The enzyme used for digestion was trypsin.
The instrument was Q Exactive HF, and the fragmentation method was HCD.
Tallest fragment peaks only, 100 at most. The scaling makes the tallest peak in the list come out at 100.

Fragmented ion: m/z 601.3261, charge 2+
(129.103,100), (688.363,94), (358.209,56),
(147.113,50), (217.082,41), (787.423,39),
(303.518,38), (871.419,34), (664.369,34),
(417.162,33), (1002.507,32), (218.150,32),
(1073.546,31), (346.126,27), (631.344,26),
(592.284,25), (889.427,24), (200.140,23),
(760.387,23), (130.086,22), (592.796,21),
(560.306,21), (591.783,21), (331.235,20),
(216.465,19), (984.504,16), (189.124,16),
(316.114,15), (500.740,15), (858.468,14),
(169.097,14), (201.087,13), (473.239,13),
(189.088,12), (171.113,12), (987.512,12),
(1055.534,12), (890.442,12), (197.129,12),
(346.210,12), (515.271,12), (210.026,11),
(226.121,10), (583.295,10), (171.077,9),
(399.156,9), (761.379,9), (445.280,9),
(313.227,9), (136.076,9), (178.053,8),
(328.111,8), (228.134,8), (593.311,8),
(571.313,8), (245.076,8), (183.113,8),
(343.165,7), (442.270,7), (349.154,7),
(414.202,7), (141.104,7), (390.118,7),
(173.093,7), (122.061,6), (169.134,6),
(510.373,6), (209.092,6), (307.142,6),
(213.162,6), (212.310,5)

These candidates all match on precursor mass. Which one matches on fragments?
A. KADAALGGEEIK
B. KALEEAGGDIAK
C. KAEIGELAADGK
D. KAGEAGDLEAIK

B, that is, KALEEAGGDIAK. A count of matched b and y ions gives 5 for A, 16 for B, 7 for C and 8 for D.

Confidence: 99%
Fragment matches: 147.11: y1; 218.15: y2; 331.24: y3; 560.31: y6; 631.34: y7; 760.39: y8; 889.43: y9; 1002.51: y10; 1073.55: y11; 200.14: b2; 313.23: b3; 442.27: b4; 571.31: b5; 871.42: b9; 984.50: b10; 1055.53: b11; 129.10: y1-H2O; 130.09: y1-NH3; 183.11: b2-NH3; 343.17: GGDI internal